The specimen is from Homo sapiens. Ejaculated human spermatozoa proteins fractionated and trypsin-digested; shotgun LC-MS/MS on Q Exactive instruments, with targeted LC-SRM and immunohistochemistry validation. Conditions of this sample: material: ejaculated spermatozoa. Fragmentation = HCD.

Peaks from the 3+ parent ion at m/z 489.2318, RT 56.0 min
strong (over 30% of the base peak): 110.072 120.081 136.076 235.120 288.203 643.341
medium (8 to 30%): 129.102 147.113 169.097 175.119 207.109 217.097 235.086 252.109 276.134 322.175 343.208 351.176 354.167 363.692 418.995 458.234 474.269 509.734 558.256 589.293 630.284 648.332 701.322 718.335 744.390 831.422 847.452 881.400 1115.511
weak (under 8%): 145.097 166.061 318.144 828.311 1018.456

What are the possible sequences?
VNHPHYEDADLR (confidence 0.99)

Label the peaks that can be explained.
mz,ion
175.119,y1
288.203,y2
474.269,y4
589.293,y5
718.335,y6
881.400,y7
1018.456,y8
509.734,y8++
1115.511,y9
558.256,y9++
351.176,b3
235.120,HP internal
252.109,NH internal
110.072,immonium H
136.076,immonium Y

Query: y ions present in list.
y1, y2, y4, y5, y6, y7, y8 and y9.

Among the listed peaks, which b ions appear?
b3.

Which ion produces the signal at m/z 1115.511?
m/z 1115.511 = y9; the last 9 residues (PHYEDADLR), charge 1+.

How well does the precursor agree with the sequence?
The calculated m/z comes out at 489.2321, for an error of -0.7 ppm.